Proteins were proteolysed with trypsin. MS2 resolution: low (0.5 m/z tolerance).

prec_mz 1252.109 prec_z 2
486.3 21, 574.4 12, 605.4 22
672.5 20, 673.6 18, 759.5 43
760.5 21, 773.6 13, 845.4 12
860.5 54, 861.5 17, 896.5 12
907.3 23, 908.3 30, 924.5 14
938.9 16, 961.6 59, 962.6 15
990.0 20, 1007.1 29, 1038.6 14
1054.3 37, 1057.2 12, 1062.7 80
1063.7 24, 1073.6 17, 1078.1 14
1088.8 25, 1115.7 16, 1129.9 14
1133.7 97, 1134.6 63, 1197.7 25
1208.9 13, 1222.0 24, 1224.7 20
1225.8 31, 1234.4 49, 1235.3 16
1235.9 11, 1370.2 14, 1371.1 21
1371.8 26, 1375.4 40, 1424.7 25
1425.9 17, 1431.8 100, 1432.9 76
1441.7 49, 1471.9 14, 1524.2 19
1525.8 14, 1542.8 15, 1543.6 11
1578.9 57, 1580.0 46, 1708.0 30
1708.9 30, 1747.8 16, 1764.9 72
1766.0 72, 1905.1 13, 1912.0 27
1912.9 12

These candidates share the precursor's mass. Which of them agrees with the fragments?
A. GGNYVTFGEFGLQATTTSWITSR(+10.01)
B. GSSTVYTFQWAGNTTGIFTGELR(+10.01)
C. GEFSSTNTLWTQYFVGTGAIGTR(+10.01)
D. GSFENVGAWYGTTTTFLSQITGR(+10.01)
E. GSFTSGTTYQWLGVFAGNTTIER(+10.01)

Option A: GGNYVTFGEFGLQATTTSWITSR(+10.01).

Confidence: 0.99
Ion assignments: y(4) at 486.3; y(5) at 672.5; y(6) at 759.5; y(7) at 860.5; y(8) at 961.6; y(9) at 1062.7; y(10) at 1133.7; y(13) at 1431.8; y(14) at 1578.9; y(15) at 1708.0; y(16) at 1764.9; y(17) at 1912.0; y(18)++ at 1007.1; b(14) at 1441.7; b(15) at 1542.8; y(10)-H2O at 1115.7; b(6)-H2O at 574.4; b(9)-NH3 at 908.3; b(12)-H2O at 1224.7; b(14)-NH3 at 1424.7; b(15)-NH3 at 1525.8; y(6) isotope at 760.5; y(7) isotope at 861.5; y(8) isotope at 962.6; y(9) isotope at 1063.7; y(10) isotope at 1134.6; y(13) isotope at 1432.9; b(15) isotope at 1543.6; y(14) isotope at 1580.0; y(15) isotope at 1708.9; y(16) isotope at 1766.0; y(17) isotope at 1912.9